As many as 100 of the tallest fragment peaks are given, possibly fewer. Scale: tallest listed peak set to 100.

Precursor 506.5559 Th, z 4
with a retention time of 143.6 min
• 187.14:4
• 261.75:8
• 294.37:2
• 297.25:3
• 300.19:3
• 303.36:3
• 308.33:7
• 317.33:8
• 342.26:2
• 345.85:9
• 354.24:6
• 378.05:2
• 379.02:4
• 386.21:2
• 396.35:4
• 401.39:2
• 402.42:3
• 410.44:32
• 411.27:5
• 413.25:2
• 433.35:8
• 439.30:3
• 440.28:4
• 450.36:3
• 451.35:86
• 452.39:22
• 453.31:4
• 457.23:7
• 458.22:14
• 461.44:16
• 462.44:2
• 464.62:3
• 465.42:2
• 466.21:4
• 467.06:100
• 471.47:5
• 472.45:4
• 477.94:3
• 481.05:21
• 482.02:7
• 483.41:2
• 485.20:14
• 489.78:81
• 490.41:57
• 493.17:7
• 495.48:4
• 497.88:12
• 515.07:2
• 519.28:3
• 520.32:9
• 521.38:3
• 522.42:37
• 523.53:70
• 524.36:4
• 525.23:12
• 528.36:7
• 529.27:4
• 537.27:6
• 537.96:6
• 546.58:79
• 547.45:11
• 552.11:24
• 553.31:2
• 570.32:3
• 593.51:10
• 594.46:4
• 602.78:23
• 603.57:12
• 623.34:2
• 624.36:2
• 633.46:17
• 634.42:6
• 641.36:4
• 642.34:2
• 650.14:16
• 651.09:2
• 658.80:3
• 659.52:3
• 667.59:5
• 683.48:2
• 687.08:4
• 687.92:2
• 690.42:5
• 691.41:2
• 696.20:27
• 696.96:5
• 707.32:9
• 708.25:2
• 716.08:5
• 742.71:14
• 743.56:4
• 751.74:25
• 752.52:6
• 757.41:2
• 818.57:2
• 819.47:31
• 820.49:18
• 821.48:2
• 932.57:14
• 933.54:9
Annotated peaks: 410.44 [b5^2], 451.35 [y1], 452.39 [y1 iso1], 461.44 [y6^2], 481.05 [y7-H2O^2], 489.78 [y7^2], 520.32 [b2], 521.38 [b2 iso1], 522.42 [y2], 523.53 [b7^2], 546.58 [y8^2], 552.11 [b8^2], 593.51 [y3], 594.46 [y3 iso1], 602.78 [y9^2 or b9^2], 633.46 [b3], 634.42 [b3 iso1], 650.14 [b10-H2O^2], 696.20 [y11^2], 751.74 [b12^2], 819.47 [b5], 932.57 [b6], 933.54 [b6 iso1]
Match: (+304.21)-QSLGELIGTLNAAK(+304.21), probability 99%
Formula: C77[13C]14H157N19[15N]4O27
Mass error: -1.3 ppm
Share of listed intensity explained: 56%
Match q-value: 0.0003
From protein: Triosephosphate isomerase (TPI1, P60174)
Organism: Homo sapiens

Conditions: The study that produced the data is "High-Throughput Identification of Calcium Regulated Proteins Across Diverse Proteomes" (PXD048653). Species of origin: Homo sapiens. Experimental condition: strain: HEK293T; material: cell lysate, soluble fraction after heating; treatment: thermal gradient 42-62 °C (PISA); fraction: 3. The enzyme used for digestion was trypsin. These are CID spectra acquired on Orbitrap Eclipse. Low-resolution MS/MS; allow 0.5 m/z on fragment masses.